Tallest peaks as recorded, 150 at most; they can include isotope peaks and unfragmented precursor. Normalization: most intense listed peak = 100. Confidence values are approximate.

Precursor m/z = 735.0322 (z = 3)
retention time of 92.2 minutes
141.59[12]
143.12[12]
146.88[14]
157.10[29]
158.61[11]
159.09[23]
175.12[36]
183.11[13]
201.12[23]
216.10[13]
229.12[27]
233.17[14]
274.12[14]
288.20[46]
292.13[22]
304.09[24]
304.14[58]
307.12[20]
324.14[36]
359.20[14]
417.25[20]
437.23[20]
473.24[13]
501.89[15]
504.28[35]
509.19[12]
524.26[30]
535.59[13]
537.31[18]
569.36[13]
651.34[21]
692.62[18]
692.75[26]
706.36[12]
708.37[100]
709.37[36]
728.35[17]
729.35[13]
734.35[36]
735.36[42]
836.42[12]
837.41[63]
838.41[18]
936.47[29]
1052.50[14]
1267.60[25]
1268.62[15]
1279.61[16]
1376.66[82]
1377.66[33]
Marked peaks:
  708.37 y(6)
  1376.66 y(12)
  837.41 y(7)
  288.20 y(2)
  324.14 WH internal
  175.12 y(1)
  709.37 y(6) M+1
  504.28 b(5)
  1377.66 y(12) M+1
  524.26 y(9)-H2O 2+
  157.10 b(2)
  936.47 y(8)
  229.12 VE internal
  1267.60 b(11)
  201.12 SI internal
  159.09 imm. W
  292.13 GFS internal
  651.34 y(5)
  417.25 y(3)
  437.23 IWH internal
  838.41 y(7) M+1
  1279.61 y(11)
  1268.62 b(11) M+1
  1052.50 y(18) 2+
  183.11 SI-H2O internal
Best candidate: VGFSIWHPDVEVEGFSELR
ID confidence: almost certain, 99%
Mods: none; Elemental formula: C102H147N25O30; Calculated mass: 2202.0746 Da; Mass error: +0.1 ppm; Share of listed intensity explained: 64%; Protein match: Poly [ADP-ribose] polymerase 1 (PARP1, P18493); Residues: 60-78; Protein's organism: Bos taurus; Precursor neutral mass: 2202.075 Da; Order not fixed by the main ion series: F3-I5, W6-H7, D9-E11, F15-S16

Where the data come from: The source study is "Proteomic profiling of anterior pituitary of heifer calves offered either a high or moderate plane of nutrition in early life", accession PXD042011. The sample comes from Bos taurus. Conditions of this sample: material: anterior pituitary; time: 21 weeks of age. The digest was prepared with trypsin. Measured on Q Exactive HF (HCD).